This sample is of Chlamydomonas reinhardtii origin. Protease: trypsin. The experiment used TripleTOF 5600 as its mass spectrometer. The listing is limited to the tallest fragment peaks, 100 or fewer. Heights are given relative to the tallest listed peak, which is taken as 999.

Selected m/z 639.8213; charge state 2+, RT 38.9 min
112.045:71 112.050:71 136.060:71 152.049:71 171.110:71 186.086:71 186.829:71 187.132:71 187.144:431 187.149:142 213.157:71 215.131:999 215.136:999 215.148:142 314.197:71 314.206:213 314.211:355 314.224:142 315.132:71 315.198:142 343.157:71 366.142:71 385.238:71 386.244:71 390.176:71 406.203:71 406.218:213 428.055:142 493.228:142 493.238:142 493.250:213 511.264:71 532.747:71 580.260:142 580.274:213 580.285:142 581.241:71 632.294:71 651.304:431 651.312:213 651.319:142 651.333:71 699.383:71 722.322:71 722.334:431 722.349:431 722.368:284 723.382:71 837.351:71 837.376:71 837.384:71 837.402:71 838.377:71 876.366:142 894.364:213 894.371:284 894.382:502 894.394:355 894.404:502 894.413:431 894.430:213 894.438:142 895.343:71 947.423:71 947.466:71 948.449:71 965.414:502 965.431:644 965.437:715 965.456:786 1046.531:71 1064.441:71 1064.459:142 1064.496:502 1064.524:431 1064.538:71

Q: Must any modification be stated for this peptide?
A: No modifications to list.

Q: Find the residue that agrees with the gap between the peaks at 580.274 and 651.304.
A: With a residue mass of 71.037, alanine (A) matches the gap of 71.030.

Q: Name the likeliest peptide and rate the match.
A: TLVAGDAASSGSSR [very strong]

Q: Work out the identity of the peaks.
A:
187.144,a_2
215.136,b_2
314.206,b_3
315.132,int(AGDA)
385.238,b_4
406.203,y_4
493.238,y_5
532.747,y_12²⁺
580.274,y_6
580.285,y_13-H2O²⁺
651.304,y_7
722.349,y_8
837.376,y_9
838.377,y_9+i
876.366,y_10-H2O
894.394,y_10
947.423,y_11-H2O
965.431,y_11
1064.496,y_12

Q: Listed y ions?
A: y4, y5, y6, y7, y8, y9, y10, y11 and y12.

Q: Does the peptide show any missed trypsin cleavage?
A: No missed cleavages.

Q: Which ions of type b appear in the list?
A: b2, b3 and b4.